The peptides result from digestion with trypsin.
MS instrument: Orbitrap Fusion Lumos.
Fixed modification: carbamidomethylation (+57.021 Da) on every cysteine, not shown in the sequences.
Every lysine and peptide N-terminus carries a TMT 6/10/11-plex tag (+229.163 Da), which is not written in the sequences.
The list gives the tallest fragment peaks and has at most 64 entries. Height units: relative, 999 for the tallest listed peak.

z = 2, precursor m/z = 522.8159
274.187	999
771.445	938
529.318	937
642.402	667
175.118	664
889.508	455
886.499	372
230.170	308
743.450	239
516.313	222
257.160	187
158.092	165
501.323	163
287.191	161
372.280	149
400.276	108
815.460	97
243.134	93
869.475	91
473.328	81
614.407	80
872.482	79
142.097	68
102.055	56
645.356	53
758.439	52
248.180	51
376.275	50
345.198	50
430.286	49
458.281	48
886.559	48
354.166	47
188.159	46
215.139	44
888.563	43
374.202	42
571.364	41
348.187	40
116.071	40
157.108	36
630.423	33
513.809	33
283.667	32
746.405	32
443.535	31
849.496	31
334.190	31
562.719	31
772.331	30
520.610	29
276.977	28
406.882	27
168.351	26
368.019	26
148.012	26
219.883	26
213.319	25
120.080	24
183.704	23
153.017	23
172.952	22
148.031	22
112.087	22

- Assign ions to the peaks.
  y1 +R at 175.118; y2 +V at 274.187; y4 +LE at 516.313; y5 +E at 645.356; y6 +I at 758.439; b1 +G at 287.191; b2 +I at 400.276; b3 +E at 529.318; b4 +L at 642.402; b5 +E at 771.445; y1-H2O at 157.108; y1-NH3 at 158.092; y2-NH3 at 257.160; a2 at 372.280; a3 at 501.323; a4 at 614.407; a5 at 743.450; p-H2O++ at 513.809; internal IE-CO at 215.139; internal IE at 243.134; imm E at 102.055; imm R-NH3 at 112.087; tag ion at 230.170

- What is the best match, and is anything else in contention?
  GIELEVR
Estimated confidence: confident, 98%

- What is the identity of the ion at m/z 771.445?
  The ion b5 accounts for m/z 771.445: the first 5 residues (GIELE), charge 1+.

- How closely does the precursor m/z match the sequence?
  Theoretical m/z = 522.8162, thus error = -0.5 ppm.